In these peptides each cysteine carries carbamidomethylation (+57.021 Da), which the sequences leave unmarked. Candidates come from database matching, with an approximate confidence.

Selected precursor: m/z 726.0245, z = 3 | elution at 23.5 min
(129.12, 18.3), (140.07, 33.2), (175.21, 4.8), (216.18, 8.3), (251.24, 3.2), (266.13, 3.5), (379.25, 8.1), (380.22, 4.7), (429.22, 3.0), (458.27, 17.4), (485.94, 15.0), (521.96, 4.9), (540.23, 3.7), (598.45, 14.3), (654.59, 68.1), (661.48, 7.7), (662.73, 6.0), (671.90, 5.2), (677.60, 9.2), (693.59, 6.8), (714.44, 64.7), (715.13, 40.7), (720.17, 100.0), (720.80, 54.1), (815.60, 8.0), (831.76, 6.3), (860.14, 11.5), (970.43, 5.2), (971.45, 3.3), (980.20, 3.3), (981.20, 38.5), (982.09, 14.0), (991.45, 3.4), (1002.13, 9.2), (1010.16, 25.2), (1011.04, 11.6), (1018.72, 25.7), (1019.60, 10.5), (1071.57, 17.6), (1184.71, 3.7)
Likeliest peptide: SKPSFHAPEPKPHYDPADR - 0.99
Modifications: none | Calculated mass: 2175.0498 Da | Bond coverage: 8 of 18 | Measured neutral mass: 2175.052 Da
Peak annotations: y1 (175.21), b2 (216.18), y4 (458.27), y8++ (485.94), y10++ (598.45), y17+++ (654.59), y11++ (662.73), p-H2O+++ (720.17), b13++ (720.80), y14++ (815.60), b15++ (860.14), y8 (970.43), y8 isotope (971.45), y17++ (981.20)

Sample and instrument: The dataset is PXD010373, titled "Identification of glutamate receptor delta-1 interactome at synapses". The origin of the sample is Mus musculus. Sample details: strain: Swiss; material: brain synaptic membrane fraction; time: postnatal day 15; extract: immunoprecipitation, on-bead tryptic digest. Digest: trypsin. These are HCD spectra acquired on Orbitrap Fusion Lumos. Fragment m/z values are accurate only to about 0.5.